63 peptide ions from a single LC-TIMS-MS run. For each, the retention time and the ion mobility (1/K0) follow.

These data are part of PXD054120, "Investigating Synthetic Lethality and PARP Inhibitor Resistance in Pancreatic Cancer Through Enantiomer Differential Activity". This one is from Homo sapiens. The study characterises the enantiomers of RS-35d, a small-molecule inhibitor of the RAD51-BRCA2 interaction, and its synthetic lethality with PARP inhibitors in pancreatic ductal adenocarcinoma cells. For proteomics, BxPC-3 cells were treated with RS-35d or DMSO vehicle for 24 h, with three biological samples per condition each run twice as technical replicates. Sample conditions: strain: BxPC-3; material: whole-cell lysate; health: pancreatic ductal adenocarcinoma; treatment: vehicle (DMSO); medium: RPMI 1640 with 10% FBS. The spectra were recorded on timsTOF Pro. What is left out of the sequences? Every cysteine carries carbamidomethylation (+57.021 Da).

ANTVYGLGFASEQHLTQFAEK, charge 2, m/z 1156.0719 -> 1/K0 1.305, RT 38.8 min
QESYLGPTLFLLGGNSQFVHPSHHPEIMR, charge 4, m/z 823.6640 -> 1/K0 0.991, RT 43.0 min
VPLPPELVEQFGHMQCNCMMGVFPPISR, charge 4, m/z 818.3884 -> 1/K0 1.017, RT 54.6 min
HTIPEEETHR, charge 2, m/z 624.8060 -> 1/K0 0.913, RT 13.5 min
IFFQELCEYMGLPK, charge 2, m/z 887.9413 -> 1/K0 1.089, RT 52.3 min
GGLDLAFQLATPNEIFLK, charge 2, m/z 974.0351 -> 1/K0 1.164, RT 56.2 min
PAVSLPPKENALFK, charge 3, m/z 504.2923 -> 1/K0 0.828, RT 30.8 min
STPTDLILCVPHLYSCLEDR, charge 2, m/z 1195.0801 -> 1/K0 1.288, RT 49.1 min
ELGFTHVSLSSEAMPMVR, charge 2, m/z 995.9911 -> 1/K0 1.146, RT 39.9 min
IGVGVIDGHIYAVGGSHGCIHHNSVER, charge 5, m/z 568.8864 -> 1/K0 0.858, RT 25.7 min
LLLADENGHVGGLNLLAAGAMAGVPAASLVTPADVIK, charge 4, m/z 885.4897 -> 1/K0 1.116, RT 57.0 min
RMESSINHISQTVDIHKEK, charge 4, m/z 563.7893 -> 1/K0 0.821, RT 18.6 min
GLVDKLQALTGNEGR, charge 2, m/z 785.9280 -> 1/K0 1.011, RT 35.9 min
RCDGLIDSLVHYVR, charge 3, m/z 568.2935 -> 1/K0 0.865, RT 39.1 min
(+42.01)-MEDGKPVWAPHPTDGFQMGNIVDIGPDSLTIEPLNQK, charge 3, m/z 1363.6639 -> 1/K0 1.083, RT 53.6 min
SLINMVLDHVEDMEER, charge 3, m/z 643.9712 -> 1/K0 0.851, RT 51.7 min
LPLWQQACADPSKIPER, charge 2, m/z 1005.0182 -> 1/K0 1.115, RT 33.0 min
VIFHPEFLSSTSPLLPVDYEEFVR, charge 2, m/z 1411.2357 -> 1/K0 1.375, RT 54.2 min
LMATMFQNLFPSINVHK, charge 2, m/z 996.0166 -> 1/K0 1.210, RT 50.0 min
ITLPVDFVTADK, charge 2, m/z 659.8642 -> 1/K0 0.912, RT 43.5 min
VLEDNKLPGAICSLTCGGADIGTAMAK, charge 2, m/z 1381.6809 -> 1/K0 1.321, RT 41.6 min
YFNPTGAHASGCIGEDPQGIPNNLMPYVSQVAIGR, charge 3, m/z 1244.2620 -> 1/K0 1.065, RT 46.6 min
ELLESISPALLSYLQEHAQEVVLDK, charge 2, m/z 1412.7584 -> 1/K0 1.401, RT 57.1 min
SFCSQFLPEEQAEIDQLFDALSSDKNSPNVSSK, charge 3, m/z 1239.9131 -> 1/K0 1.074, RT 57.1 min
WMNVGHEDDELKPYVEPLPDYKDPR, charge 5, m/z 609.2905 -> 1/K0 0.900, RT 35.6 min
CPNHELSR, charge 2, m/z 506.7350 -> 1/K0 0.818, RT 10.4 min
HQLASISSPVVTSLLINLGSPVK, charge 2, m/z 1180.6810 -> 1/K0 1.285, RT 51.6 min
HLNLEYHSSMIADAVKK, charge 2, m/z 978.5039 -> 1/K0 1.190, RT 25.7 min
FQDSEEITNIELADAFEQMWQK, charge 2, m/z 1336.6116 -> 1/K0 1.301, RT 57.4 min
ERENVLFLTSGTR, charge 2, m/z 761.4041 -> 1/K0 0.982, RT 29.4 min
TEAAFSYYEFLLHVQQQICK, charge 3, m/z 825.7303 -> 1/K0 0.980, RT 52.0 min
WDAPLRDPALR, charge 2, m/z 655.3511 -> 1/K0 0.914, RT 29.8 min
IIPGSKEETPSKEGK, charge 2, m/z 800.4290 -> 1/K0 1.058, RT 12.1 min
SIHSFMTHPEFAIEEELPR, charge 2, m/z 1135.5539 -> 1/K0 1.241, RT 39.1 min
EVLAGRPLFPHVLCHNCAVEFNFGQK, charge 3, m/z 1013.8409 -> 1/K0 1.021, RT 38.2 min
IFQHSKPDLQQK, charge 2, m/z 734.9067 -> 1/K0 1.004, RT 14.0 min
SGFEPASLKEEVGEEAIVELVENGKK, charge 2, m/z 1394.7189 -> 1/K0 1.306, RT 43.8 min
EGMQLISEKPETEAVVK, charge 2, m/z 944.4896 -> 1/K0 1.145, RT 29.2 min
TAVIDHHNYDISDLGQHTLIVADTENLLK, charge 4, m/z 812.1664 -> 1/K0 0.998, RT 42.5 min
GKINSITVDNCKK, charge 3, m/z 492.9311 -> 1/K0 0.757, RT 12.6 min
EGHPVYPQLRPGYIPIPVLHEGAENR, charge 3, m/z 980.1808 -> 1/K0 0.982, RT 38.0 min
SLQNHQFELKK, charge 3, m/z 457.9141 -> 1/K0 0.709, RT 15.9 min
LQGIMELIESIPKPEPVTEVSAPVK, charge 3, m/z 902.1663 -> 1/K0 1.002, RT 55.2 min
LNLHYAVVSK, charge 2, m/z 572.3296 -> 1/K0 0.875, RT 23.8 min
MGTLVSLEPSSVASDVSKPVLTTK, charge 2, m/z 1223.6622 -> 1/K0 1.297, RT 40.4 min
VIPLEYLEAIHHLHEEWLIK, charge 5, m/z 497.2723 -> 1/K0 0.780, RT 47.4 min
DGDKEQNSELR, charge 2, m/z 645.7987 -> 1/K0 0.902, RT 11.0 min
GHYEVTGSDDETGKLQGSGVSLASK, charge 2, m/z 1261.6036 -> 1/K0 1.230, RT 23.9 min
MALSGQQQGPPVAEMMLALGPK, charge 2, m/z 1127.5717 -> 1/K0 1.215, RT 50.7 min
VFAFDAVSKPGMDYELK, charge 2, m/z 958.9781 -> 1/K0 1.170, RT 38.5 min
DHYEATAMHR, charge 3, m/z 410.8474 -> 1/K0 0.710, RT 11.9 min
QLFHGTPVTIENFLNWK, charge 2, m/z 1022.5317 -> 1/K0 1.161, RT 49.3 min
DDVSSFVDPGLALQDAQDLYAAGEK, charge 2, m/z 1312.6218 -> 1/K0 1.294, RT 53.9 min
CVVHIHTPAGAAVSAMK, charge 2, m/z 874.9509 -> 1/K0 1.090, RT 23.8 min
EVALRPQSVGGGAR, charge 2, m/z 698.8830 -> 1/K0 0.938, RT 18.2 min
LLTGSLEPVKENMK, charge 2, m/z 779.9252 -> 1/K0 1.074, RT 27.2 min
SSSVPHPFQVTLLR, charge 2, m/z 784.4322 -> 1/K0 1.032, RT 35.0 min
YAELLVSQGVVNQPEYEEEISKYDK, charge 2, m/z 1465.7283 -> 1/K0 1.392, RT 39.6 min
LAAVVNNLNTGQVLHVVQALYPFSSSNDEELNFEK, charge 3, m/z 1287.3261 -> 1/K0 1.104, RT 56.7 min
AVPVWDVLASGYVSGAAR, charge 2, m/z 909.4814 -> 1/K0 1.182, RT 49.8 min
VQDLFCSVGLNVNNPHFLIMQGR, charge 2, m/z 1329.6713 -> 1/K0 1.304, RT 47.9 min
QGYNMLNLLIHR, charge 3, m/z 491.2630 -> 1/K0 0.763, RT 42.3 min
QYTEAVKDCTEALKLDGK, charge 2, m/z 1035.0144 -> 1/K0 1.156, RT 25.8 min